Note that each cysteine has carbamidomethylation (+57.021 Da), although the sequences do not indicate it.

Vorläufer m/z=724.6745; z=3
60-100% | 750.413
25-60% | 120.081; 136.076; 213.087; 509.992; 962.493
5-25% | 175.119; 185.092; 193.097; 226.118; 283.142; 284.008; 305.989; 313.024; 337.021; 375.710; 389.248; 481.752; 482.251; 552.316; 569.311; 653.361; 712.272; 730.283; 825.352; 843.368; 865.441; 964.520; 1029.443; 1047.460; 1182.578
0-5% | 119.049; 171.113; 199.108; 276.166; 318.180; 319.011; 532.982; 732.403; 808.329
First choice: (+42.01)-SCTGGPQLFGYPDPTYLTR
Confidence: 99%
Formula: C97H142N24O31S
Precursor mass error: +1.1 ppm
Matched intensity: 82%
Protein match: Probable E3 ubiquitin-protein ligase DTX3 (DTX3, Q8N9I9)
Observed mass: 2171.002 Da
Annotated peaks: 120.081: imm(F), 136.076: imm(Y), 171.113: internal-PT-CO, 175.119: y_1, 185.092: internal-PD-CO, 199.108: internal-PT, 213.087: internal-PD, 226.118: internal-PQ, 276.166: y_2, 283.142: internal-GPQ, 318.180: y_5-H2O^2+, 375.710: y_6^2+, 389.248: y_3, 481.752: y_8^2+, 482.251: y_8^2+ M+1, 552.316: y_4, 653.361: y_5, 712.272: b_7-H2O, 730.283: b_7, 732.403: y_6-H2O, 750.413: y_6, 825.352: b_8-H2O, 843.368: b_8, 865.441: y_7, 962.493: y_8, 1029.443: b_10-H2O, 1047.460: b_10, 1182.578: y_10

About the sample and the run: The sample originates from Homo sapiens. The method of fragmentation was HCD.